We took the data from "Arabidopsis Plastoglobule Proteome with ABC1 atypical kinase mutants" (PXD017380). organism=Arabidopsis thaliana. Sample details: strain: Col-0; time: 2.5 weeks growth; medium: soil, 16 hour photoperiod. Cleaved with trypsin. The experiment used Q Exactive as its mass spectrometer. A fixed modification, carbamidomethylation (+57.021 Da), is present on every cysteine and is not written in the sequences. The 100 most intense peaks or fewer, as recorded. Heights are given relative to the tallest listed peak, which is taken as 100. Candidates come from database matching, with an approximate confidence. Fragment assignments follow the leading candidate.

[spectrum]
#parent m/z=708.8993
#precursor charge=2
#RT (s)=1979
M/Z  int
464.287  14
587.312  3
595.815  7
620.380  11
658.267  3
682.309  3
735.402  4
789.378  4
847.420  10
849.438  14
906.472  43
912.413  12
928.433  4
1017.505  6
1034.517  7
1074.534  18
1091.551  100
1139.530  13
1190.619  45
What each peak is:
- 464.287: y4
- 587.312: y12-17^2+
- 595.815: y12^2+
- 620.380: y6
- 735.402: y7
- 849.438: y8
- 906.472: y9
- 1017.505: y10-17
- 1034.517: y10
- 1074.534: y11-17
- 1091.551: y11
- 1190.619: y12
Peptide call: ILVGQGNDGVAFVK
Est. probability: 99%
PTMs: none | Mass error: +4.8 ppm | Cleavages seen: 8 of 13